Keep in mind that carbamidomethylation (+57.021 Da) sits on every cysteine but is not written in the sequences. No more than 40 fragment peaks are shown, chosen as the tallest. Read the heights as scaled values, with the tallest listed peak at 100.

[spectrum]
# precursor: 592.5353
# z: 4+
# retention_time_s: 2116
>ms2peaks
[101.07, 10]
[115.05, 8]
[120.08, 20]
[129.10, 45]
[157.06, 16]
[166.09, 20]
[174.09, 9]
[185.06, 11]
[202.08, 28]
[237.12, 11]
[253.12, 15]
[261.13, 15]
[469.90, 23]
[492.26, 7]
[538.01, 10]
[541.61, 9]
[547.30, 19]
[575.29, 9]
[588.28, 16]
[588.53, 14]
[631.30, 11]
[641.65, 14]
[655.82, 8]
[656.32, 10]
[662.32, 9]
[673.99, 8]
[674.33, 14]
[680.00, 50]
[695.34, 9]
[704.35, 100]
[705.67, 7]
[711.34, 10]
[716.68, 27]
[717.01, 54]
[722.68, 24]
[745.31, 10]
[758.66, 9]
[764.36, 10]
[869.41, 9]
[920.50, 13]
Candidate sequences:
1. SNQN[Deamidated]GKDSKPSSTPRSKGQESF (confidence 0.80)
2. SNQ[Deamidated]NGKDSKPSSTPRSKGQESF (confidence 0.10)
The peaks do not settle the modification site.
Source protein: Nucleophosmin (NPM1, P06748)
Location: 207-228
Neutral mass: 2366.112 Da
Peak annotations for the first candidate:
101.07,imm. Q
120.08,imm. F
166.09,y1
174.09,a2
185.06,b2-NH3
202.08,b2
253.12,y2
469.90,y13^3
541.61,y15^3
588.28,parent-NH3^4
588.53,parent-NH3^4 M+1
641.65,y18^3
655.82,y12^2
656.32,y12^2 M+1
680.00,y19^3
695.34,y6
704.35,y13^2
705.67,b20^3
722.68,y20^3
745.31,b7
764.36,y7-H2O
869.41,y16^2

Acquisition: Biological source: Homo sapiens. Acquired with HCD fragmentation.